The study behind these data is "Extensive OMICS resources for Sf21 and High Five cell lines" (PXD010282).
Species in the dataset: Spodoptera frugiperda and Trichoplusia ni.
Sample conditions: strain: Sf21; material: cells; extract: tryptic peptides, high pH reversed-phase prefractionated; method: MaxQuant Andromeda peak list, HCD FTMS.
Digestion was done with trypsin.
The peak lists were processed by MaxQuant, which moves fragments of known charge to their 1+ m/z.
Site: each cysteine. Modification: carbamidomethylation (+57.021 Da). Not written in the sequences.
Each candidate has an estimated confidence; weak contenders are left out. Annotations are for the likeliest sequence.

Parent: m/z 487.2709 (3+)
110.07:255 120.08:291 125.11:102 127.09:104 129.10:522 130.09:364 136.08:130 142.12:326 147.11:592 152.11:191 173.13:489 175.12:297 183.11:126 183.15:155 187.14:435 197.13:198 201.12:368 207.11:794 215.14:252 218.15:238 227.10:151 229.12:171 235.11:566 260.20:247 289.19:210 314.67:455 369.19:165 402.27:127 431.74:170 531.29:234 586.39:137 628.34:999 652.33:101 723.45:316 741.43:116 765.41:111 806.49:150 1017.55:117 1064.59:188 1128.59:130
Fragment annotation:
147.11 y1 +K
218.15 y2 +A
289.19 y3 +A
402.27 y4 +I
586.39 y6 +AI
723.45 y7 +H
1017.55 y9 +FM[Oxidation]
215.14 b2 +LT
129.10 y1-18
130.09 y1-17
201.12 y2-17
806.49 y8-64
1128.59 y10-18
197.13 b2-18
187.14 a2
110.07 Imm-H
120.08 Imm-F
Candidate: LTVEFM[Oxidation]HAIIAAK
Estimated probability: 99%
Mods: oxidation on M6
Molecular formula: C67H110N16O18S
Calculated monoisotopic mass: 1458.7905 Da
Mass error: +0.3 ppm
Share of listed intensity explained: 42%